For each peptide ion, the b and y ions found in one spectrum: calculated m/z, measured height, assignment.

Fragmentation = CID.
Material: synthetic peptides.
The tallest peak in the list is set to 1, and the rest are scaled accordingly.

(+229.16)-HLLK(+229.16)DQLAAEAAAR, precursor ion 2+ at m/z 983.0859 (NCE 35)
367.229 : 0.06 = b1
388.230 : 0.07 = y4
480.313 : 0.05 = b2
517.273 : 0.02 = y5
588.310 : 0.04 = y6
593.397 : 0.04 = b3
653.916 : 0.03 = b7^2+
659.347 : 0.06 = y7
689.435 : 0.04 = b8^2+
724.953 : 0.03 = b9^2+
743.433 : 0.03 = y12^2+
772.431 : 0.04 = y8
789.474 : 0.10 = b10^2+
799.975 : 0.15 = y13^2+
824.993 : 0.07 = b11^2+
860.512 : 0.09 = b12^2+
896.030 : 0.08 = b13^2+
900.490 : 0.44 = y9
950.655 : 1.00 = b4
1015.517 : 0.10 = y10
1065.682 : 0.45 = b5
1193.741 : 0.03 = b6
1306.825 : 0.05 = b7
1372.775 : 0.07 = y11
1377.862 : 0.04 = b8
1448.899 : 0.03 = b9
1485.859 : 0.10 = y12
1577.942 : 0.11 = b10
1598.943 : 0.09 = y13
1648.979 : 0.02 = b11
1720.016 : 0.03 = b12
1791.053 : 0.07 = b13

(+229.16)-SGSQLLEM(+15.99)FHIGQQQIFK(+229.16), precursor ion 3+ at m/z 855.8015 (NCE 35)
376.276 : 0.43 = y1
461.256 : 0.05 = b3
523.344 : 0.38 = y2
539.316 : 0.05 = y7^2+
589.314 : 0.14 = b4
595.858 : 0.10 = y8^2+
636.428 : 0.24 = y3
664.388 : 0.29 = y9^2+
688.348 : 0.67 = b10^2+
702.398 : 0.24 = b5
737.922 : 0.10 = y10^2+
744.890 : 0.38 = b11^2+
764.487 : 0.29 = y4
773.400 : 0.29 = b12^2+
811.440 : 0.24 = y11^2+
815.482 : 0.43 = b6
837.430 : 0.71 = b13^2+
875.961 : 0.19 = y12^2+
892.545 : 0.24 = y5
901.459 : 0.24 = b14^2+
932.503 : 0.10 = y13^2+
944.525 : 0.24 = b7
965.488 : 0.24 = b15^2+
989.045 : 0.10 = y14^2+
1020.604 : 0.19 = y6
1022.030 : 0.19 = b16^2+
1053.074 : 0.05 = y15^2+
1077.625 : 1.00 = y7
1091.560 : 0.14 = b8
1095.564 : 0.19 = b17^2+
1096.590 : 0.19 = y16^2+
1125.101 : 0.05 = y17^2+
1190.709 : 0.29 = y8
1238.629 : 0.24 = b9
1327.768 : 0.05 = y9
1375.688 : 0.05 = b10

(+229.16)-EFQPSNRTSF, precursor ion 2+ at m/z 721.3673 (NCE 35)
359.213 : 0.29 = b1
506.281 : 0.25 = b2
510.267 : 0.08 = y4
544.788 : 0.25 = b7^2+
595.312 : 0.17 = b8^2+
624.310 : 0.25 = y5
634.340 : 0.79 = b3
638.828 : 1.00 = b9^2+
711.342 : 0.04 = y6
808.395 : 0.54 = y7
818.425 : 0.08 = b5
932.468 : 0.12 = b6
936.453 : 0.12 = y8
1083.522 : 0.33 = y9

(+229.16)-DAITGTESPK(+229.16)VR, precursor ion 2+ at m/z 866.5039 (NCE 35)
345.197 : 0.36 = b1
416.234 : 0.37 = b2
472.790 : 0.01 = y6^2+
529.318 : 0.32 = b3
551.825 : 0.04 = y8^2+
602.348 : 0.08 = y9^2+
630.366 : 0.16 = b4
631.445 : 0.08 = y3
658.890 : 0.03 = y10^2+
687.387 : 0.09 = b5
694.409 : 1.00 = y11^2+
728.498 : 0.22 = y4
729.914 : 0.09 = b10^2+
779.448 : 0.08 = b11^2+
788.435 : 0.60 = b6
815.530 : 0.52 = y5
917.478 : 0.31 = b7
944.573 : 0.12 = y6
1004.510 : 0.10 = b8
1045.620 : 0.09 = y7
1102.642 : 0.28 = y8
1203.689 : 0.53 = y9
1316.774 : 0.14 = y10
1387.811 : 0.19 = y11
1458.820 : 0.02 = b10
1557.889 : 0.09 = b11

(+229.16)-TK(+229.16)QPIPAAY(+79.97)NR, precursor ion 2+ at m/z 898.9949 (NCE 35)
331.218 : 0.03 = b1
386.163 : 0.02 = y6^2+
442.705 : 0.01 = y7^2+
513.839 : 0.03 = b5^2+
532.192 : 0.04 = y3
562.366 : 0.01 = b6^2+
597.884 : 0.03 = b7^2+
603.229 : 0.10 = y4
633.403 : 0.06 = b8^2+
674.266 : 0.05 = y5
688.476 : 0.24 = b2
733.890 : 0.12 = y10^2+
754.918 : 0.06 = b9^2+
771.319 : 1.00 = y6
811.939 : 0.07 = b10^2+
816.534 : 0.61 = b3
884.403 : 0.09 = y7
913.587 : 0.06 = b4
981.455 : 0.43 = y8
1026.671 : 0.96 = b5
1123.724 : 0.02 = b6
1194.761 : 0.09 = b7
1265.798 : 0.08 = b8
1466.772 : 0.02 = y10
1508.828 : 0.02 = b9
1622.871 : 0.08 = b10

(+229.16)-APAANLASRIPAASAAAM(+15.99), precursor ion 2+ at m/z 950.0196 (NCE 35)
469.297 : 0.05 = b3
540.334 : 0.07 = b4
541.319 : 0.05 = b9^2+
597.861 : 0.09 = b10^2+
623.335 : 0.04 = y13^2+
646.388 : 0.04 = b11^2+
681.906 : 0.07 = b12^2+
705.324 : 0.37 = y8
717.425 : 0.09 = b13^2+
760.941 : 0.16 = b14^2+
796.460 : 0.30 = b15^2+
818.408 : 0.11 = y9
831.978 : 0.70 = b16^2+
838.498 : 0.02 = b7
867.497 : 0.74 = b17^2+
925.530 : 0.04 = b8
1081.632 : 0.12 = b9
1194.716 : 1.00 = b10
1291.768 : 0.04 = b11
1362.806 : 0.05 = b12
1433.843 : 0.09 = b13
1520.875 : 0.04 = b14
1591.912 : 0.05 = b15
1662.949 : 0.05 = b16

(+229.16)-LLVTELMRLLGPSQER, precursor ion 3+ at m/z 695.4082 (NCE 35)
308.656 : 0.01 = y5^2+
337.167 : 0.01 = y6^2+
343.254 : 0.10 = b1
393.709 : 0.01 = y7^2+
450.251 : 0.02 = y8^2+
456.338 : 0.12 = b2
519.252 : 0.02 = y4
528.301 : 0.03 = y9^2+
555.407 : 0.14 = b3
593.822 : 0.32 = y10^2+
616.305 : 0.13 = y5
649.907 : 0.09 = b9^2+
650.364 : 0.58 = y11^2+
656.454 : 0.14 = b4
673.326 : 1.00 = y6
706.449 : 0.14 = b10^2+
714.885 : 0.02 = y12^2+
734.960 : 0.16 = b11^2+
765.409 : 0.11 = y13^2+
783.486 : 0.04 = b12^2+
785.497 : 0.28 = b5
786.410 : 0.24 = y7
814.943 : 0.14 = y14^2+
827.002 : 0.04 = b13^2+
871.485 : 0.33 = y15^2+
891.031 : 0.15 = b14^2+
898.581 : 0.17 = b6
899.495 : 0.21 = y8
955.553 : 0.36 = b15^2+
1029.622 : 0.04 = b7
1298.807 : 0.01 = b9
1411.891 : 0.03 = b10

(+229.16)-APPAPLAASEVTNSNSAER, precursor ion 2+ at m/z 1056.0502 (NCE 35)
301.207 : 0.02 = b1
566.350 : 0.03 = b4
663.306 : 0.01 = y6
773.379 : 0.01 = y15^2+
776.487 : 0.01 = b6
777.349 : 0.01 = y7
808.897 : 0.01 = y16^2+
847.524 : 0.01 = b7
878.396 : 0.02 = y8
905.950 : 1.00 = y18^2+
918.561 : 0.01 = b8
977.465 : 0.03 = y9
1005.593 : 0.01 = b9
1106.507 : 0.01 = y10
1134.636 : 0.02 = b10
1193.539 : 0.03 = y11
1233.704 : 0.02 = b11
1264.576 : 0.03 = y12
1335.614 : 0.03 = y13
1545.750 : 0.10 = y15
1616.787 : 0.01 = y16
1713.840 : 0.03 = y17
1810.893 : 0.14 = y18
1936.981 : 0.01 = b18

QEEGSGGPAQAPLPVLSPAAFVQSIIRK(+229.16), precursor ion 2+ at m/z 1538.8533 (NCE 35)
444.173 : 0.01 = b4
531.205 : 0.02 = b5
532.377 : 0.04 = y2
645.461 : 0.03 = y3
758.545 : 0.04 = y4
813.337 : 0.05 = b9
845.577 : 0.05 = y5
879.546 : 0.02 = y14^2+
928.072 : 0.14 = y15^2+
973.636 : 0.13 = y6
984.614 : 0.03 = y16^2+
1012.433 : 0.02 = b11
1033.140 : 0.38 = y17^2+
1068.659 : 0.30 = y18^2+
1072.704 : 0.14 = y7
1132.688 : 0.12 = y19^2+
1216.733 : 0.23 = y21^2+
1219.772 : 0.10 = y8
1222.570 : 0.08 = b13
1273.755 : 0.12 = y23^2+
1290.810 : 0.11 = y9
1317.271 : 0.05 = y24^2+
1345.781 : 0.34 = y25^2+
1351.219 : 0.03 = b27^2+
1361.847 : 0.12 = y10
1410.303 : 0.41 = y26^2+
1458.899 : 0.48 = y11
1474.824 : 1.00 = y27^2+
1545.931 : 0.43 = y12

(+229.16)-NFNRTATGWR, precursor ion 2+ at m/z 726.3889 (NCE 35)
344.213 : 0.20 = b1
361.198 : 0.08 = y2
418.220 : 0.08 = y3
481.252 : 0.08 = y8^2+
491.282 : 0.16 = b2
517.783 : 0.08 = b7^2+
519.267 : 0.12 = y4
546.293 : 0.12 = b8^2+
554.786 : 0.08 = y9^2+
590.305 : 0.28 = y5
605.324 : 0.20 = b3
639.333 : 1.00 = b9^2+
691.352 : 0.44 = y6
761.426 : 0.24 = b4
847.453 : 0.08 = y7
862.473 : 0.12 = b5
933.510 : 0.12 = b6
961.496 : 0.08 = y8
1034.558 : 0.08 = b7
1091.579 : 0.24 = b8
1108.565 : 0.08 = y9
1277.659 : 0.88 = b9

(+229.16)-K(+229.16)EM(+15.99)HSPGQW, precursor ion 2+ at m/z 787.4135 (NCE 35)
487.230 : 0.64 = y4
544.302 : 0.36 = b5^2+
574.262 : 0.18 = y5
621.339 : 0.18 = b7^2+
685.369 : 1.00 = b8^2+
711.321 : 0.09 = y6
716.471 : 0.27 = b2
1000.565 : 0.27 = b4
1087.597 : 0.73 = b5

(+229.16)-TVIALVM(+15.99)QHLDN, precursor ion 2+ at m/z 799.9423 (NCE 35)
331.218 : 0.05 = b1
430.286 : 0.07 = b2
498.231 : 0.07 = y4
528.761 : 0.02 = y9^2+
543.370 : 0.11 = b3
585.303 : 0.05 = y10^2+
614.407 : 0.11 = b4
619.860 : 0.57 = b9^2+
626.289 : 0.09 = y5
634.837 : 0.11 = y11^2+
676.402 : 0.50 = b10^2+
727.492 : 0.18 = b5
733.916 : 1.00 = b11^2+
773.325 : 0.77 = y6
826.560 : 0.14 = b6
872.393 : 0.05 = y7
973.595 : 0.09 = b7
985.477 : 0.05 = y8
1056.514 : 0.07 = y9
1101.654 : 0.14 = b8
1169.598 : 0.02 = y10
1238.713 : 0.05 = b9
1268.667 : 0.05 = y11